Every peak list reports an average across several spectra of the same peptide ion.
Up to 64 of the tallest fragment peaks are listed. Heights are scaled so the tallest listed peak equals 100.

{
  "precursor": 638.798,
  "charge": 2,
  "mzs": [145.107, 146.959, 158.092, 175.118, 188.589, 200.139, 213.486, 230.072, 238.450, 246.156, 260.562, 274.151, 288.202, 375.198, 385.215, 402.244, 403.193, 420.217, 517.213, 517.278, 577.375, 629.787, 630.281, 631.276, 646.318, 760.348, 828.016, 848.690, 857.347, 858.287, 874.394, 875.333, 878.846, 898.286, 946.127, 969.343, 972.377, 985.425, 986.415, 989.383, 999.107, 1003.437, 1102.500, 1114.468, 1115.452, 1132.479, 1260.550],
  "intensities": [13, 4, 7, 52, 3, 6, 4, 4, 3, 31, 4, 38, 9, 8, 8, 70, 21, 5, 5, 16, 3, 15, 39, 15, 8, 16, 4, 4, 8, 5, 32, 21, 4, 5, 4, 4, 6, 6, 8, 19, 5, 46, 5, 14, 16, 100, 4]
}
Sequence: [+144.1021]-EENNEDNIR
Conf.: secure
Alternatives: -
Modifications: an iTRAQ 4-plex tag on the N-terminus
Calculated mass: 1275.5813 Da
Backbone bonds with an ion: 7 of 8
Fragment assignments: [(175.12, "y1 +R"), (288.20, "y2 +I"), (402.24, "y3 +N"), (517.28, "y4 +D"), (646.32, "y5 +E"), (874.39, "y7 +NN"), (1003.44, "y8 +E"), (274.15, "b1 +[+144.1021]-E"), (403.19, "b2 +E"), (631.28, "b4 +NN"), (875.33, "b6 +ED"), (989.38, "b7 +N"), (158.09, "y1-NH3"), (385.22, "y3-NH3"), (985.43, "y8-H2O"), (986.42, "y8-NH3"), (857.35, "b6-H2O"), (972.38, "b7-NH3"), (246.16, "a1"), (375.20, "a2"), (629.79, "p-H2O++"), (630.28, "p-NH3++"), (230.07, "int DN"), (145.11, "cleaved tag")]

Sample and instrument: The sample under study is from Plasmodium falciparum. Fragmented by HCD.